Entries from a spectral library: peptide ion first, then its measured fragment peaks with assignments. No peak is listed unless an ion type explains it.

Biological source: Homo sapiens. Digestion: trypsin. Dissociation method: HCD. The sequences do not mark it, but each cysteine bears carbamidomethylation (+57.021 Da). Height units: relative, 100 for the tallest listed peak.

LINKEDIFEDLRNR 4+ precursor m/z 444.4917
102.055  5 immonium E
112.087  4 immonium R-NH3
120.081  27 immonium F
175.119  14 y(1)
199.180  42 a(2)
227.175  6 b(2)
228.133  5 int IN
243.145  7 int NK
271.164  4 y(4)-NH3++
279.677  100 y(4)++
289.163  4 y(2)
337.189  8 y(5)++
401.710  7 y(6)++
475.246  30 y(7)++
478.915  6 y(11)+++
487.213  6 int NKED
516.930  13 y(12)+++
531.788  26 y(8)++
558.349  4 y(4)
589.301  30 y(9)++
600.300  4 b(10)-H2O++
644.815  11 y(10)-H2O++
653.821  48 y(10)++
656.346  4 y(5)-NH3
713.382  5 b(6)
717.868  20 y(11)++
766.381  4 y(12)-NH3++
774.891  10 y(12)++
785.388  4 y(6)-NH3
Match probability: 99%